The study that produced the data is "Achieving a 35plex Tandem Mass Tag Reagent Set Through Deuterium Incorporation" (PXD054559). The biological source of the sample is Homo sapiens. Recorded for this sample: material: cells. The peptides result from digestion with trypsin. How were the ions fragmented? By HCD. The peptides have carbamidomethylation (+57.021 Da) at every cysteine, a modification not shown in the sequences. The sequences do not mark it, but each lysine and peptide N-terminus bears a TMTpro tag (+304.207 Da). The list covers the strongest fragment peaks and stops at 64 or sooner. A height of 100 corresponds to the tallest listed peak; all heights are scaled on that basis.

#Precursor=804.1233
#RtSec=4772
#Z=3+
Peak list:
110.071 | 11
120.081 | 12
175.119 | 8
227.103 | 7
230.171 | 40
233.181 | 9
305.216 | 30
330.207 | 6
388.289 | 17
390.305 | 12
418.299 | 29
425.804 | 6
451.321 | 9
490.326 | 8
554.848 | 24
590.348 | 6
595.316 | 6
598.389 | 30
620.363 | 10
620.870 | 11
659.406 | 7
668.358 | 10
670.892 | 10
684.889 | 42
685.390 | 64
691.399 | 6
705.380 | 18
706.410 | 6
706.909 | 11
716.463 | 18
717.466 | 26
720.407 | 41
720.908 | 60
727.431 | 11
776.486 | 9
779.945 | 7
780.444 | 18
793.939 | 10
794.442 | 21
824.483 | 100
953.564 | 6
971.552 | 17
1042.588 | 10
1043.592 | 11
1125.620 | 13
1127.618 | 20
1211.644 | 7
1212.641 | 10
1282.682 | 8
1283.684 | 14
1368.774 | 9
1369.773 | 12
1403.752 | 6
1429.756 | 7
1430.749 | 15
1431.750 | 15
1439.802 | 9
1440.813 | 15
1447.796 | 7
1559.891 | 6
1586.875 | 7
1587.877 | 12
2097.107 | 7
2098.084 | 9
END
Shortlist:
1) IKEEMEAFPEKF (confidence 0.99)
PTMs: only the fixed ones
Formula: C93[13C]21H179N17[15N]6O30S
Calculated mass: 2409.3436 Da
Cleavages seen: 10 of 11
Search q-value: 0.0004
Protein: Proteasome assembly chaperone 4 (PSMG4, Q5JS54)
Residues: 112-123
Protein's organism: Homo sapiens
Precursor neutral mass: 2409.348 Da
Order not shown by the fragments: K11-F12
Fragment assignments: Imm-F 120.081, intact tag 305.216, a1 390.305, b1 418.299, b2(2+) 425.804, b3(2+) 490.326, b4(2+) 554.848, y2 598.389, b5(2+) 620.363, b5(2+) iso1 620.870, int. PEK 659.406, b6(2+) 684.889, b6(2+) iso1 685.390, int. KEE 691.399, b7(2+) 720.407, b7(2+) iso1 720.908, y3 727.431, b8(2+) 793.939, y4 824.483, y5 971.552, y6 1042.588, y6 iso1 1043.592, b6 1368.774, b6 iso1 1369.773, b7 1439.802, b7 iso1 1440.813, b8 1586.875, b8 iso1 1587.877